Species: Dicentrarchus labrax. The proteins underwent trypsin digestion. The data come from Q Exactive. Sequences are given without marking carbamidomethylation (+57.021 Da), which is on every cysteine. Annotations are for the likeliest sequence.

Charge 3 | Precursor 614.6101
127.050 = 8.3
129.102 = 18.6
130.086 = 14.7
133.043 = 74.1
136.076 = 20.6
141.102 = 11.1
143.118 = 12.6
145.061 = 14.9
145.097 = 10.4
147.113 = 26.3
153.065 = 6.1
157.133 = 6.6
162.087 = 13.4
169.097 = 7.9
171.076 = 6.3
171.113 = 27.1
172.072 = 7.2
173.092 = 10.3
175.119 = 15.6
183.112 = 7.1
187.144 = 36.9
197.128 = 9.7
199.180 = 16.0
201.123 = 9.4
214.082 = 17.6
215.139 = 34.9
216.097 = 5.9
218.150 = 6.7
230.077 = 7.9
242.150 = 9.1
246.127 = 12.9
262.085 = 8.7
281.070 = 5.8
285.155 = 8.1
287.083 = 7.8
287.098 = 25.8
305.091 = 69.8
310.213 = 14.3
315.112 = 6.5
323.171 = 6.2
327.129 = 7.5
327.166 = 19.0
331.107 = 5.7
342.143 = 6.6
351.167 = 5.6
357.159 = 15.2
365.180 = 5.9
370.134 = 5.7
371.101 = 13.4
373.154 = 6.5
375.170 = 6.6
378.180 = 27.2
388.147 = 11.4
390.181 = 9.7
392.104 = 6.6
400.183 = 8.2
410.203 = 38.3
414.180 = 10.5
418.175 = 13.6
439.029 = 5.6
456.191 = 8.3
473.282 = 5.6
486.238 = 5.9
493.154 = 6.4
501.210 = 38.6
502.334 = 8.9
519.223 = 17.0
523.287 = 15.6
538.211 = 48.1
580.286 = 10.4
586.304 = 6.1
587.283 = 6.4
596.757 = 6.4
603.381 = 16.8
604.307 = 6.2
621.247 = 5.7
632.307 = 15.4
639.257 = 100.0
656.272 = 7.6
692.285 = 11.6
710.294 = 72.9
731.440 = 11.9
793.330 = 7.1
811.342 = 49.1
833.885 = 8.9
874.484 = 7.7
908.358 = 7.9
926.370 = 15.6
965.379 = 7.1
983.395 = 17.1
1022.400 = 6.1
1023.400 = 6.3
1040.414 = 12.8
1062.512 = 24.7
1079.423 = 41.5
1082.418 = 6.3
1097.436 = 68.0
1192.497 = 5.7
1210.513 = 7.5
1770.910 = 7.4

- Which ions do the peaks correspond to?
  127.050 (b2-H2O) | 129.102 (y1-H2O) | 130.086 (y1-NH3) | 133.043 (C(cam) immonium) | 143.118 (internal-IG-CO) | 145.061 (b2) | 145.097 (internal-TA-CO) | 147.113 (y1) | 171.113 (internal-IG) | 172.072 (internal-GGG) | 173.092 (internal-TA) | 187.144 (internal-IT-CO) | 197.128 (internal-IT-H2O) | 201.123 (y2-NH3) | 215.139 (internal-IT) | 218.150 (y2) | 230.077 (internal-GGD) | 262.085 (internal-TC) | 285.155 (internal-IGGG) | 287.083 (b3-H2O) | 287.098 (internal-GGGD) | 305.091 (b3) | 357.159 (internal-CIT-H2O) | 375.170 (internal-CIT) | 378.180 (y3) | 390.181 (a4) | 392.104 (internal-CCA) | 418.175 (b4) | 493.154 (internal-ATCC) | 501.210 (b5-H2O) | 519.223 (b5) | 538.211 (y4) | 596.757 (y12-H2O++) | 604.307 (a6) | 621.247 (y5-H2O) | 632.307 (b6) | 639.257 (y5) | 692.285 (y6-H2O) | 710.294 (y6) | 793.330 (y7-H2O) | 811.342 (y7) | 908.358 (y8-H2O) | 926.370 (y8) | 965.379 (y9-H2O) | 983.395 (y9) | 1022.400 (y10-H2O) | 1023.400 (y10-H2O iso1) | 1040.414 (y10) | 1079.423 (y11-H2O) | 1097.436 (y11) | 1192.497 (y12-H2O) | 1210.513 (y12)

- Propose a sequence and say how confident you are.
  SGCITIIGGGDTATCCAK (almost certain)

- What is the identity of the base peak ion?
  The ion observed at m/z 639.257 is y5. It represents the last 5 residues (TCCAK), charge 1+.

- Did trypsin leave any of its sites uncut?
  It has none.

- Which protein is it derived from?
  Phosphoglycerate kinase (pgk1, A0A8C4IFY6), residues 366 to 383.

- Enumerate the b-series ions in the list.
  b2, b3, b4, b5 and b6.